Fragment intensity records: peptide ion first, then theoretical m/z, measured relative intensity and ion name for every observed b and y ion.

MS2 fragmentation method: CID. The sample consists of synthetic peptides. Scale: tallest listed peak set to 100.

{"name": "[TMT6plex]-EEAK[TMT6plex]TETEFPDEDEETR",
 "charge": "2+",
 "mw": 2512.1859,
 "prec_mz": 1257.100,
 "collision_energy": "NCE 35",
 "mz": [359.213, 405.209, 488.255, 534.252, 559.292, 649.279, 688.869, 748.805, 762.403, 778.321, 810.930, 868.443, 893.348, 916.550, 932.964, 977.958, 990.401, 1013.476, 1017.598, 1054.999, 1077.997, 1119.521, 1137.469, 1146.641, 1170.044, 1247.688, 1266.512, 1367.560, 1376.731, 1496.602, 1523.799, 1597.650, 1620.852, 1735.879, 1864.922, 1954.908, 1979.949],
 "intensity": [2.0, 6.0, 9.0, 65.0, 5.0, 19.0, 7.0, 2.0, 6.0, 95.0, 1.0, 11.0, 8.0, 28.0, 3.0, 8.0, 72.0, 21.0, 10.0, 4.0, 23.0, 14.0, 68.0, 45.0, 14.0, 3.0, 5.0, 44.0, 76.0, 17.0, 58.0, 32.0, 3.0, 100.0, 13.0, 5.0, 47.0],
 "assignment": ["b1", "y3", "b2", "y4", "b3", "y5", "b8 2+", "y12 2+", "b9 2+", "y6", "b10 2+", "b11 2+", "y7", "b4", "b12 2+", "y14 2+", "y8", "y15 2+", "b5", "b14 2+", "y16 2+", "b15 2+", "y9", "b6", "b16 2+", "b7", "y10", "y11", "b8", "y12", "b9", "y13", "b10", "b11", "b12", "y14", "b13"]}

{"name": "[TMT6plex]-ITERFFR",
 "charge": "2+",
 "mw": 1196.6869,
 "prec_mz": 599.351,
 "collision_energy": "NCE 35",
 "mz": [175.119, 322.187, 343.254, 365.226, 438.761, 444.302, 469.256, 512.295, 573.345, 625.357, 729.446, 855.447, 1023.582],
 "intensity": [8.3, 8.3, 25.0, 16.7, 8.3, 16.7, 41.7, 41.7, 100.0, 50.0, 16.7, 25.0, 50.0],
 "assignment": ["y1", "y2", "b1", "b4 2+", "b5 2+", "b2", "y3", "b6 2+", "b3", "y4", "b4", "y6", "b6"]}

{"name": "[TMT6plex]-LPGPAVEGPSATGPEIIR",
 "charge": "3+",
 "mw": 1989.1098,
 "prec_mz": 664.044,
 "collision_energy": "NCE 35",
 "mz": [288.203, 314.195, 342.706, 343.254, 393.229, 401.287, 440.307, 472.264, 497.328, 520.790, 530.330, 549.301, 594.381, 613.822, 627.382, 665.418, 684.404, 698.875, 747.402, 764.487, 775.912, 785.452, 824.439, 856.489, 893.529, 943.521, 950.551, 1040.573, 1097.595, 1226.638],
 "intensity": [6.8, 1.7, 3.4, 33.9, 3.4, 3.4, 8.5, 5.1, 10.2, 42.4, 5.1, 37.3, 100.0, 23.7, 44.1, 3.4, 62.7, 5.1, 6.8, 32.2, 8.5, 66.1, 16.9, 11.9, 33.9, 3.4, 37.3, 13.6, 6.8, 1.7],
 "assignment": ["y2", "y5 2+", "y6 2+", "b1", "y7 2+", "y3", "b2", "y9 2+", "b3", "y10 2+", "y4", "y11 2+", "b4", "y12 2+", "y5", "b5", "y6", "y14 2+", "y15 2+", "b6", "y16 2+", "y7", "y17 2+", "y8", "b7", "y9", "b8", "y10", "y11", "y12"]}

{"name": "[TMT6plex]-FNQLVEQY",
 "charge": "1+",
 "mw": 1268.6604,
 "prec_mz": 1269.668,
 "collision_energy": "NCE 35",
 "mz": [491.282, 619.340, 732.424, 831.493, 960.535, 1088.594],
 "intensity": [4.0, 16.0, 26.0, 33.0, 33.0, 100.0],
 "assignment": ["b2", "b3", "b4", "b5", "b6", "b7"]}

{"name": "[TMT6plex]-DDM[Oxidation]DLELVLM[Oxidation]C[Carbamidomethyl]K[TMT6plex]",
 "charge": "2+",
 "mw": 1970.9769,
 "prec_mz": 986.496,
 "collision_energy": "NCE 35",
 "mz": [345.197, 376.276, 460.224, 536.306, 683.342, 722.286, 796.426, 835.370, 895.494, 964.413, 1008.578, 1077.497, 1137.621, 1176.566, 1250.705, 1289.650, 1512.767],
 "intensity": [22.2, 44.4, 66.7, 44.4, 33.3, 88.9, 55.6, 22.2, 44.4, 100.0, 33.3, 33.3, 22.2, 55.6, 77.8, 33.3, 22.2],
 "assignment": ["b1", "y1", "b2", "y2", "y3", "b4", "y4", "b5", "y5", "b6", "y6", "b7", "y7", "b8", "y8", "b9", "y10"]}

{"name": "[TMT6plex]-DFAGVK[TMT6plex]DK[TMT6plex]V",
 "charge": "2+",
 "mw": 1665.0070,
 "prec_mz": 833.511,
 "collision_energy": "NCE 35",
 "mz": [345.197, 474.318, 475.344, 492.266, 538.829, 552.363, 563.303, 587.882, 590.371, 596.342, 620.324, 661.416, 719.393, 774.971, 947.629, 1046.697, 1076.651, 1103.719, 1174.756, 1191.677, 1321.824],
 "intensity": [11.0, 5.0, 55.0, 6.0, 2.0, 6.0, 8.0, 5.0, 7.0, 28.0, 5.0, 100.0, 14.0, 23.0, 12.0, 2.0, 6.0, 11.0, 6.0, 59.0, 11.0],
 "assignment": ["b1", "y4 2+", "y2", "b2", "b6 2+", "y6 2+", "b3", "y7 2+", "y3", "b7 2+", "b4", "y8 2+", "b5", "b8 2+", "y4", "y5", "b6", "y6", "y7", "b7", "y8"]}

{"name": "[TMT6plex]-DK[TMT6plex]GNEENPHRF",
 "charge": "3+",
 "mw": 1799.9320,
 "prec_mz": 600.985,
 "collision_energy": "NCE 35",
 "mz": [230.127, 322.187, 345.197, 351.731, 380.242, 437.263, 459.246, 501.785, 521.739, 556.299, 566.306, 623.327, 670.342, 671.854, 728.878, 740.383, 799.385, 928.427, 1099.492],
 "intensity": [7.7, 5.1, 20.5, 5.1, 2.6, 23.1, 5.1, 43.6, 5.1, 30.8, 66.6, 100.0, 28.2, 20.5, 33.3, 25.6, 18.0, 5.1, 2.6],
 "assignment": ["y3 2+", "y2", "b1", "b2 2+", "b3 2+", "b4 2+", "y3", "b5 2+", "y8 2+", "y4", "b6 2+", "b7 2+", "y5", "b8 2+", "y10 2+", "b9 2+", "y6", "y7", "y9"]}

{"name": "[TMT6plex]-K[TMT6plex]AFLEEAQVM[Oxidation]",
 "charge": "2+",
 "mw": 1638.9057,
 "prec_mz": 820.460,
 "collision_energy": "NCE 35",
 "mz": [265.122, 524.334, 587.428, 588.855, 624.374, 658.465, 688.403, 737.937, 805.534, 918.618, 1047.660, 1176.703, 1247.740, 1375.799],
 "intensity": [4.0, 8.0, 6.0, 8.0, 14.0, 2.0, 100.0, 68.0, 6.0, 4.0, 4.0, 4.0, 6.0, 4.0],
 "assignment": ["y2", "b5 2+", "b1", "b6 2+", "b7 2+", "b2", "b8 2+", "b9 2+", "b3", "b4", "b5", "b6", "b7", "b8"]}

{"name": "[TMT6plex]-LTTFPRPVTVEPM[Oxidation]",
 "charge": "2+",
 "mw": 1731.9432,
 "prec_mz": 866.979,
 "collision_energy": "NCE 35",
 "mz": [343.254, 545.350, 671.408, 692.418, 735.930, 784.456, 788.386, 1041.540, 1042.625, 1341.809, 1390.703, 1470.852],
 "intensity": [4.2, 4.2, 8.3, 8.3, 100.0, 12.5, 8.3, 8.3, 4.2, 4.2, 8.3, 20.8],
 "assignment": ["b1", "b3", "b10 2+", "b4", "b11 2+", "b12 2+", "y7", "y9", "b7", "b10", "y12", "b11"]}

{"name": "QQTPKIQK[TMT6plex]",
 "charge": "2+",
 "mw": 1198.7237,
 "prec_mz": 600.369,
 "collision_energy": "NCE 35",
 "mz": [376.276, 412.735, 455.225, 472.311, 504.334, 536.340, 583.320, 617.418, 696.404, 745.513, 824.462],
 "intensity": [100.0, 2.0, 37.0, 4.0, 88.0, 4.0, 54.0, 62.0, 51.0, 67.0, 44.0],
 "assignment": ["y1", "b7 2+", "b4", "y6 2+", "y2", "y7 2+", "b5", "y3", "b6", "y4", "b7"]}